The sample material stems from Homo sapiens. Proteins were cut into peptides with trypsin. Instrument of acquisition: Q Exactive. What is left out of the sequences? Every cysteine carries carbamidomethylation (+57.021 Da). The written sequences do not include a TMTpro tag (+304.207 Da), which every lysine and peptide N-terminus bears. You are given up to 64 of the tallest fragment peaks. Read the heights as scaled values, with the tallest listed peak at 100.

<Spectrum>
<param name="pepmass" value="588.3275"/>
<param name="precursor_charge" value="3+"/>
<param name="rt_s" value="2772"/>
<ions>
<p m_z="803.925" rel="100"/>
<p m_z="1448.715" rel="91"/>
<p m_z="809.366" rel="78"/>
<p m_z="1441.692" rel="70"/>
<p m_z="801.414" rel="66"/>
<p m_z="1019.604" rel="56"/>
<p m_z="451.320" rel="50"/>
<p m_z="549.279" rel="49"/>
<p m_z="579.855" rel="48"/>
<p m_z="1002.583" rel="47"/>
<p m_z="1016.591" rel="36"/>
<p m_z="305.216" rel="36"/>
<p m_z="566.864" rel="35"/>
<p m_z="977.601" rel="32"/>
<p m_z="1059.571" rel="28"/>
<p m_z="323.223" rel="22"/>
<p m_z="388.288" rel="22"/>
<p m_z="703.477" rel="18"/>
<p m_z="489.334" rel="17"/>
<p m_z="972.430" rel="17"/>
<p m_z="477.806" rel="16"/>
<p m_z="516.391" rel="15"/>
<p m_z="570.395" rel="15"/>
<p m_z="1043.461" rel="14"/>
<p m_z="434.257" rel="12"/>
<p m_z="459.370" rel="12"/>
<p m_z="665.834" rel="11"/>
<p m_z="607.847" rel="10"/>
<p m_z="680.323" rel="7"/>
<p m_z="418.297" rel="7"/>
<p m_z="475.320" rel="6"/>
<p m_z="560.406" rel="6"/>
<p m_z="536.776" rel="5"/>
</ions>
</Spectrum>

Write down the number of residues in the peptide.
The peptide is 9 residues long.

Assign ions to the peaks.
{"809.366": "b4", "451.320": "y1", "549.279": "b2", "305.216": "whole tag", "703.477": "y3-NH3", "972.430": "b5", "477.806": "y5(2+)", "1043.461": "b6", "434.257": "b1", "607.847": "y7(2+)", "680.323": "b3"}

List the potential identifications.
1. EDMEYALRK (99%)

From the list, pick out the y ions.
y1, y5 and y7.

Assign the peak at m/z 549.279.
The ion b2 accounts for m/z 549.279: the first 2 residues (ED), charge 1+.

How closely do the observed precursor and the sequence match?
Referenced to the computed m/z of 588.3266, the error is +1.5 ppm.